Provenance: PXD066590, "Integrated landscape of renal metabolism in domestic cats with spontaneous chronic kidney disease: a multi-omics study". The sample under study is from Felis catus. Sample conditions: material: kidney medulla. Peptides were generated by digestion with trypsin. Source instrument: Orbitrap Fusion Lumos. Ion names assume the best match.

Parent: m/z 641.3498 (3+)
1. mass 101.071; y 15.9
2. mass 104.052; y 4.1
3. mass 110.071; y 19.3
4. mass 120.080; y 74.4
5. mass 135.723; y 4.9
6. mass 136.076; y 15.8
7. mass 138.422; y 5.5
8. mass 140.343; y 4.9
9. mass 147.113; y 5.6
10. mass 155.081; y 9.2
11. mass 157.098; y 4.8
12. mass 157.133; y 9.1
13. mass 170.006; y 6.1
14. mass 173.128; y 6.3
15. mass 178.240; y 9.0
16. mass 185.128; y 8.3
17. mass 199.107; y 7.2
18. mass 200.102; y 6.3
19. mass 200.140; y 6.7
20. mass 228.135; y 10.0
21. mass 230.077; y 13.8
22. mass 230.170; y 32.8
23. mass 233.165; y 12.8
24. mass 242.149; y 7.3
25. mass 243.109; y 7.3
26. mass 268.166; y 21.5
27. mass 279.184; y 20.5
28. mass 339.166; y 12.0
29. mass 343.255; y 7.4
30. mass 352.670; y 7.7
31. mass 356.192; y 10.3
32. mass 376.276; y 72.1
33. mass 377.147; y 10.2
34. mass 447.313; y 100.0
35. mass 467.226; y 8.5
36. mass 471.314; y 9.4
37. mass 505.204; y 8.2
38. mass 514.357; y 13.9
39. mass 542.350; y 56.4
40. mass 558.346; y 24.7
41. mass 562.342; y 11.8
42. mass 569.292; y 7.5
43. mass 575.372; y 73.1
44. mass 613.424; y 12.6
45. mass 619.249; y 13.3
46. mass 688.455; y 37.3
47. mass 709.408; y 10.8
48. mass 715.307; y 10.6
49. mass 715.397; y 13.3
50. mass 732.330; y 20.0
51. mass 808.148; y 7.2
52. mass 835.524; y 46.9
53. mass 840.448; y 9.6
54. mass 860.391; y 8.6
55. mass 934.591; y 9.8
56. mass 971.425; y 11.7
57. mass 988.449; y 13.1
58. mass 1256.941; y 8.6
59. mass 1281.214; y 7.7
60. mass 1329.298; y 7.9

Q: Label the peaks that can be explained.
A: y1 +K[TMT6plex] (376.276) | y2 +A (447.313) | y3 +Q (575.372) | y4 +L (688.455) | y5 +F (835.524) | y6 +V (934.591) | b2 +ND (230.077) | b3 +F (377.147) | b4 +Q (505.204) | b5 +N (619.249) | b6 +L (732.330) | b7 +Q (860.391) | b8 +Q (988.449) | y3-NH3 (558.346) | b6-NH3 (715.307) | b8-NH3 (971.425) | internal QA (200.102) | internal NL-CO (200.140) | internal NL (228.135) | internal LQ (242.149) | internal QN (243.109) | internal QNL (356.192) | immonium Q (101.071) | immonium F (120.080) | intact tag (230.170)

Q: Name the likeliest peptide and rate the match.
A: NDFQNLQQVFLQAK[TMT6plex]
Chance of being right: 99%